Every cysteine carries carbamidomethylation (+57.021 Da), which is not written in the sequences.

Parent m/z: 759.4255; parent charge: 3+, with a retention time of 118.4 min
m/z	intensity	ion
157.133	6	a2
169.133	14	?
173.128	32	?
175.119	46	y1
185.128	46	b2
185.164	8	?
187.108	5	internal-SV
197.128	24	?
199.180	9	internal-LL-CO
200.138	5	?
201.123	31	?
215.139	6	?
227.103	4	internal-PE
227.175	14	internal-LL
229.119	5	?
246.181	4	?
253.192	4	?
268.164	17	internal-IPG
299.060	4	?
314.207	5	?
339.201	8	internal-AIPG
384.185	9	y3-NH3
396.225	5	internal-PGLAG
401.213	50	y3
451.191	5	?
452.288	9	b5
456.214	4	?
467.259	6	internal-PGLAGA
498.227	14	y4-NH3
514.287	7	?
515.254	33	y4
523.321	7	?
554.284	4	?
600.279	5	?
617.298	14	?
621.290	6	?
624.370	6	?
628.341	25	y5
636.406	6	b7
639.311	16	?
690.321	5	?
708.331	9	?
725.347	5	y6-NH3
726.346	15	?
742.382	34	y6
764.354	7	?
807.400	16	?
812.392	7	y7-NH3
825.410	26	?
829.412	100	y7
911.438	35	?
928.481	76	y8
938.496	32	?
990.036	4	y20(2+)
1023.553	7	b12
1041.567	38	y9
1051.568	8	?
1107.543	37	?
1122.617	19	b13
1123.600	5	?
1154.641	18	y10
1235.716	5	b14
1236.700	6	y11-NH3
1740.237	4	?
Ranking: {"IAIPGLAGAGN(deam)SVLLVSNLNPER": "fairly high"}
Modifications: deamidation on N11 | Elemental formula: C100H170N28O32 | Theoretical neutral mass: 2275.2536 Da | Explained intensity: 60% | Organism: Homo sapiens | Neutral mass: 2275.255 Da | Order not shown by the fragments: I1-A2, P4-G5, L6-A7, G8-S12, P21-E22

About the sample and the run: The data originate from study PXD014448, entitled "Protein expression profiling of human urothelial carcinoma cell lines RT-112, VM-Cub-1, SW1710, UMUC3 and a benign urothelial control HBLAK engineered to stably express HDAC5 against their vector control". Sample species: Homo sapiens. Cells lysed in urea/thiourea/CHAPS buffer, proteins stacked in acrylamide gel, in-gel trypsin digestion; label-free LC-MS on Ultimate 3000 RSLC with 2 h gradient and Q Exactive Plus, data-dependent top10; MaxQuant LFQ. The sample: strain: HBLAK; material: cultured cells; genotype: empty vector control; health: benign urothelial; medium: CnT-Prime epithelial culture medium. Digested with trypsin. Precursors were fragmented using HCD.